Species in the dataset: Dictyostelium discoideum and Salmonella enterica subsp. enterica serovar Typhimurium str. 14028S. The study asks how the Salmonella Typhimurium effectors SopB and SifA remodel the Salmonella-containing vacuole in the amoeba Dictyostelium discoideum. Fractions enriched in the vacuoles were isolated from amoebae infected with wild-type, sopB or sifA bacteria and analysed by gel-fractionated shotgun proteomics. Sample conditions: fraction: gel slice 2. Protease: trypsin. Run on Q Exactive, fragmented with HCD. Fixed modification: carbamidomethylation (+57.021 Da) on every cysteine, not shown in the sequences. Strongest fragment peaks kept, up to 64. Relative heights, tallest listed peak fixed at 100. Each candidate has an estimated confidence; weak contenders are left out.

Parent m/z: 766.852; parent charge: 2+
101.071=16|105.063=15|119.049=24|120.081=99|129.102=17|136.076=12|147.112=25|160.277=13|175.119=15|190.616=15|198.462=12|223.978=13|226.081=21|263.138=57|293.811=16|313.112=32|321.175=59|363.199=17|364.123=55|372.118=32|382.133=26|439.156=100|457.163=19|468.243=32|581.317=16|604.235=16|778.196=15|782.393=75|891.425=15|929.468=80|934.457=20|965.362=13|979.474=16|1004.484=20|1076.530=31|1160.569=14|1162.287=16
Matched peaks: 147.11: y1 +K | 321.18: y3 +SS | 468.24: y4 +F | 581.32: y5 +L | 782.39: y7 +SN | 929.47: y8 +F | 1076.53: y9 +F | 226.08: b2 +(pyro)-QN | 313.11: b3 +S | 457.16: b5 +SG | 604.24: b6 +F | 129.10: y1-H2O | 382.13: b4-H2O | 439.16: b5-H2O | 101.07: imm Q | 120.08: imm F
Likeliest peptide: (pyro)-QNSSGFFSNLFSSK
Confidence in the match: very high
PTMs: cyclisation to pyroglutamate on the N-terminus; Chemical formula: C69H97N17O23; Theoretical neutral mass: 1531.6943 Da; Backbone bonds with an ion: 9 of 13; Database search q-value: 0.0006; Protein: Probable UDP-glucose:glycoprotein glucosyltransferase A (ggtA, Q8T191); Species: Dictyostelium discoideum